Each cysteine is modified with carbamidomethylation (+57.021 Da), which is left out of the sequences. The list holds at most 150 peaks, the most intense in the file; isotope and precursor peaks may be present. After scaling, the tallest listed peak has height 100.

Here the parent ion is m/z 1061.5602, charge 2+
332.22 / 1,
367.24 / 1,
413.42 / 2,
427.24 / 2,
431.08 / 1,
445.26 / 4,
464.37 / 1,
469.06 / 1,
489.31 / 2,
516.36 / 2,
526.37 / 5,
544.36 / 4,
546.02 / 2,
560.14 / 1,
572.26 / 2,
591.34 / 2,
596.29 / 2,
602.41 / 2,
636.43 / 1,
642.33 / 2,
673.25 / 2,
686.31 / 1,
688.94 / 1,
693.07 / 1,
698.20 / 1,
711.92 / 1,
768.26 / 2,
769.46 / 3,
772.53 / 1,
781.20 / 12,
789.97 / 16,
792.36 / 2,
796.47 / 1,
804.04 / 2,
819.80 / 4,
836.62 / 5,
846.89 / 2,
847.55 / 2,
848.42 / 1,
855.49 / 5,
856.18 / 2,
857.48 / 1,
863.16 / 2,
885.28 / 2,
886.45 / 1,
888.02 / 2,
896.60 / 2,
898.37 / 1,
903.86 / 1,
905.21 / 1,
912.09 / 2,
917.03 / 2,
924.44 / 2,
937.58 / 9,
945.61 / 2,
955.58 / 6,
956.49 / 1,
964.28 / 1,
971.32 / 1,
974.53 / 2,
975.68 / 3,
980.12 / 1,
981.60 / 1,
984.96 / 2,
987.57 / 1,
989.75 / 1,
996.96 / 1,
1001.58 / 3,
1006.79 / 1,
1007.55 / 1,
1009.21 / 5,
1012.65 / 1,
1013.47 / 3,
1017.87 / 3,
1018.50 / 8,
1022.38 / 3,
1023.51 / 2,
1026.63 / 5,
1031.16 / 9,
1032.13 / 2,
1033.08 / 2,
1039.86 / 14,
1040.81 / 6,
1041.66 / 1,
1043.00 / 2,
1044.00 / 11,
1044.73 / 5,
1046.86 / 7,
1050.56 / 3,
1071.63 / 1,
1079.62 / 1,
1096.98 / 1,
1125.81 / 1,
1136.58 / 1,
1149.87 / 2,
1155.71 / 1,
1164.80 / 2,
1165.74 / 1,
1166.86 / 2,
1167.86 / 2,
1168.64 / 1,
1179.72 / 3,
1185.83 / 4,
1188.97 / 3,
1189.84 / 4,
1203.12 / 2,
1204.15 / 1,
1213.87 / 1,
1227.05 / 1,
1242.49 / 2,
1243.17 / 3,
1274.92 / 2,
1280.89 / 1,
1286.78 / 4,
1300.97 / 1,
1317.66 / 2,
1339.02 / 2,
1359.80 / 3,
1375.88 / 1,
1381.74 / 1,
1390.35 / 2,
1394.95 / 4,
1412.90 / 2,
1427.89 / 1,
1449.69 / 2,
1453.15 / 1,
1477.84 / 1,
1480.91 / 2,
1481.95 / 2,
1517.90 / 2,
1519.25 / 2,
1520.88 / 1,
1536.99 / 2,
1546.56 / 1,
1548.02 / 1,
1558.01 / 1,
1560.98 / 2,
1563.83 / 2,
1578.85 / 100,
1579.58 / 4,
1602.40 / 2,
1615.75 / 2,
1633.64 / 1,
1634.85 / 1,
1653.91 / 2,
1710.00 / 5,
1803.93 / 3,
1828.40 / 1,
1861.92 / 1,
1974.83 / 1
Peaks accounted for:
y15+: 1578.85
y15++: 789.97
y15-H2O++: 781.20
y9+: 937.58
y18++: 955.58
y16++: 855.49
a10+: 1044.73
y8+: 836.62
b5-H2O+: 526.37
y16+: 1710.00
y13+: 1394.95
b11+: 1185.83
b5+: 544.36
b12+: 1286.78
b17+: 1803.93
y10+: 1050.56
y11+: 1179.72
y5+: 489.31
y14+: 1481.95
b11-H2O+: 1167.86
Proposed peptide: IVSLMPSNTEITYALGLGDK - 99%
Modified residues: none; Theoretical neutral mass: 2121.1028 Da; Precursor error: +1.5 ppm; Share of listed intensity explained: 42%; Bond coverage: 11 of 19; Source protein: Uncharacterized ABC transporter substrate-binding lipoprotein YvrC (yvrC, O34805); Location: 60-79; Protein's organism: Bacillus subtilis; Measured neutral mass: 2121.106 Da; Stretches of unproven order: I1-V2, S3-L4, N8-T9, Y13-L15, G16-L17, G18-K20

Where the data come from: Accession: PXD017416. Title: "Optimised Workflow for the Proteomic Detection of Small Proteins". The sample originates from Bacillus subtilis subsp. subtilis str. 168. Sample details: strain: 168 trp+; material: cells; extract: Lys-C digest; method: LTQ Orbitrap Elite, CID. The experiment used CID for fragmentation. Fragment m/z values are accurate only to about 0.5.